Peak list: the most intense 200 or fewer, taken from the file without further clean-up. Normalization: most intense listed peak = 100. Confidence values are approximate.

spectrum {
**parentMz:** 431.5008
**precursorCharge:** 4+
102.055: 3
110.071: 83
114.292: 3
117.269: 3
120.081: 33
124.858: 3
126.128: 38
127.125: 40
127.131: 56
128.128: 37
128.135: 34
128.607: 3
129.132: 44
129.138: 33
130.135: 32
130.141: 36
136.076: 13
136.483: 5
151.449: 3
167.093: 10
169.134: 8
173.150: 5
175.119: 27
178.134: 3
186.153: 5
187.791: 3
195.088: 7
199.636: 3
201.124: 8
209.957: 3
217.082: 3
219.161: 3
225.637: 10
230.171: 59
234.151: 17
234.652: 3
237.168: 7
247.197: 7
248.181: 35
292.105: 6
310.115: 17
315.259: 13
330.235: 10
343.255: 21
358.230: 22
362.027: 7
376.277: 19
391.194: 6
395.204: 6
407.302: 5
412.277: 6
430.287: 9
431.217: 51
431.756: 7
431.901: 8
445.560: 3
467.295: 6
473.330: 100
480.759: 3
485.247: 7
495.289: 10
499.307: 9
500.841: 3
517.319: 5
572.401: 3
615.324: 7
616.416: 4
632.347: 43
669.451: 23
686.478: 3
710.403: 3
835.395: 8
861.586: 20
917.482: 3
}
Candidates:
- (+229.16)-ISSDLDGHPVPK(+229.16) (99%)
Precursor error: +1.3 ppm | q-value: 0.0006 | Source protein: Transketolase (TKT, P29401) | Organism: Homo sapiens | Observed mass: 1721.974 Da | Order taken from the database: L5-G7
Annotation: H immonium = 110.071 | reporter ion = 126.128 | reporter ion = 127.125 | reporter ion = 127.131 | reporter ion = 128.128 | reporter ion = 128.135 | reporter ion = 129.132 | reporter ion = 129.138 | reporter ion = 130.135 | reporter ion = 130.141 | GH-CO internal = 167.093 | GH internal = 195.088 | tag ion = 230.171 | y2++ = 237.168 | DGH internal = 310.115 | a1 = 315.259 | b1 = 343.255 | y1 = 376.277 | b2-H2O = 412.277 | y2 = 473.330 | b3-H2O = 499.307 | b3 = 517.319 | y3 = 572.401 | b4 = 632.347 | y4 = 669.451 | b7 = 917.482

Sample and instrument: The sample originates from Homo sapiens. Sample conditions: strain: iPSC line with NKX2-1 GFP and SFTPC tdTomato reporters; material: iPSC-derived alveolar epithelial type 2 cells; genotype: doxycycline-inducible KRAS G12D in AAVS1; extract: whole proteome; tmt mix: doxycycline vs vehicle. Enzymatic digestion was performed using trypsin. Data acquired on Q Exactive HF-X. These are deconvoluted peaks, so an ion of higher charge, the precursor included, can appear at its 1+ m/z.